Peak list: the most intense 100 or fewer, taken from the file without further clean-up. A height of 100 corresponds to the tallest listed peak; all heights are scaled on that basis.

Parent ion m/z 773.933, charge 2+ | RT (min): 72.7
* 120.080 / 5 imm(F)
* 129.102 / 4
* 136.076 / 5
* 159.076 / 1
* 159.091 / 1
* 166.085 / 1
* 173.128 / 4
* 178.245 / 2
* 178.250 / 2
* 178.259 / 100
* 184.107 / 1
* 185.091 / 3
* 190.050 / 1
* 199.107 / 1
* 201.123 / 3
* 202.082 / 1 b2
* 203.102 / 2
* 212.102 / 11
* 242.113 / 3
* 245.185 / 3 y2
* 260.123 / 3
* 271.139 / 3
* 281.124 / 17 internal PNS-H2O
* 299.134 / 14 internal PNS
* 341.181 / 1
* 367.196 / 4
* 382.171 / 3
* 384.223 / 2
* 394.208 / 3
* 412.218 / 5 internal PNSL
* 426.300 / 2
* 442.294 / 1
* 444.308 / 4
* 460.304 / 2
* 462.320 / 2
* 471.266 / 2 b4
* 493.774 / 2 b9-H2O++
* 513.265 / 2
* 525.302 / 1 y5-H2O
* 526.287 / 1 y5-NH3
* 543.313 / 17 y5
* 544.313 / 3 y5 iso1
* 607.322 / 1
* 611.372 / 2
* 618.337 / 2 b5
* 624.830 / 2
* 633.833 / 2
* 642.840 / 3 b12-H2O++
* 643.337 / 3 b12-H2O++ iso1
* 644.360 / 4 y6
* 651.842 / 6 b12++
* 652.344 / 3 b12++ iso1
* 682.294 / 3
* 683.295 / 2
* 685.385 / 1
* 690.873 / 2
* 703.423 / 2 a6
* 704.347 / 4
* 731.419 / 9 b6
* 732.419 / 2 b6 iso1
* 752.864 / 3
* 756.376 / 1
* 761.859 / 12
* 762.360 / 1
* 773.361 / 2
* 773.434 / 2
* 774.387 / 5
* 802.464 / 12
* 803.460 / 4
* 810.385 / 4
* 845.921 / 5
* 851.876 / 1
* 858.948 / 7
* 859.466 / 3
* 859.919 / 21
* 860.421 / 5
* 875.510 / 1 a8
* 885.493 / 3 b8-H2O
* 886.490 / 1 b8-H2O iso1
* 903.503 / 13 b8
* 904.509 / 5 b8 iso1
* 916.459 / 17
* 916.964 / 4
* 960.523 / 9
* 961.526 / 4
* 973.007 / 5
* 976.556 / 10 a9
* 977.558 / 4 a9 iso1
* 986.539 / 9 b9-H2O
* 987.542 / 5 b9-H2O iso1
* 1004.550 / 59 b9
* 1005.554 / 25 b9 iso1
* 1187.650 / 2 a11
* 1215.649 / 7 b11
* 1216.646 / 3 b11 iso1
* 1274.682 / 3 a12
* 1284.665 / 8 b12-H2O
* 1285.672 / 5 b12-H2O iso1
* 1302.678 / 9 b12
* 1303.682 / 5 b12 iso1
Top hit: SNLRFLATTPNSLL [99%]
Modified residues: none
Molecular formula: C69H115N19O21
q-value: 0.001
Organism: Homo sapiens
Precursor neutral mass: 1545.851 Da
Order not fixed by the main ion series: S1-N2, L3-R4, A7-T8, P10-N11

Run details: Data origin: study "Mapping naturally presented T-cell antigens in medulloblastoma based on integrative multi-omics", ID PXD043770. The sample derives from Homo sapiens. The sample: material: brain tumor tissue; clinical group: medulloblastoma; extract: HLA class II immunoprecipitation (Tü39 and L243). Measurement was carried out with no protease digestion. Mass spectrometer Orbitrap Fusion Lumos, fragmentation HCD.